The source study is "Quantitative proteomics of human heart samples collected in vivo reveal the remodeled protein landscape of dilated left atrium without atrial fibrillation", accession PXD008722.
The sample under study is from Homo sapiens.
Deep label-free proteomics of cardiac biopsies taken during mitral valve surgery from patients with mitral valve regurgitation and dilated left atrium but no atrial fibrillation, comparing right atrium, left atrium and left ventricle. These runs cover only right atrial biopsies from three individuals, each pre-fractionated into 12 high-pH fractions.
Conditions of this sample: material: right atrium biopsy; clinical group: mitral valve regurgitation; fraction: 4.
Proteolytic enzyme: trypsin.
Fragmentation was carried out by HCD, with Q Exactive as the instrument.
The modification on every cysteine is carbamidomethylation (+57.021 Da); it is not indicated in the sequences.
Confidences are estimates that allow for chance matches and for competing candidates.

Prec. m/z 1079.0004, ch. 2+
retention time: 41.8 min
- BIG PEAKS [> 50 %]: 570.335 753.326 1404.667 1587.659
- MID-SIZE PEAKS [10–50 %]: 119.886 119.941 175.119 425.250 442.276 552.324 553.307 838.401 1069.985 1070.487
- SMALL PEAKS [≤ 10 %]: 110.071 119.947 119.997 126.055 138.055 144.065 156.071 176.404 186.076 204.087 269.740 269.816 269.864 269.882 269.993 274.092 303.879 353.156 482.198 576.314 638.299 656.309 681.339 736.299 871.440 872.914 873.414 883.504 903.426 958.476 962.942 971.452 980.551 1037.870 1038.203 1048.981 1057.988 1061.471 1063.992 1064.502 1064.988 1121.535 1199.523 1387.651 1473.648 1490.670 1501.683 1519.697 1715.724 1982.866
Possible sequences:
1. SQHERDPWYSWDQPGLR: 99%
Elemental formula: C96H133N29O29; Theoretical neutral mass: 2155.9824 Da; Mass error: +1.8 ppm; Bond coverage: 11 of 16; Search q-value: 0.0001
Peak identities: Imm-H at 110.07, y1 at 175.12, b3 at 353.16, y4-NH3 at 425.25, y4 at 442.28, b4 at 482.20, y5-NH3 at 553.31, y5 at 570.34, b5 at 638.30, b6-NH3 at 736.30, b6 at 753.33, y13^2 at 838.40, y7 at 871.44, y8 at 958.48, y15-NH3^2 at 962.94, y15^2 at 971.45, precursor-H2O^2 at 1069.99, precursor-NH3^2 at 1070.49, y9 at 1121.54, b9 at 1199.52, y11-NH3 at 1387.65, y11 at 1404.67, y12-H2O at 1501.68, y12 at 1519.70, b12 at 1587.66, b13 at 1715.72, b16 at 1982.87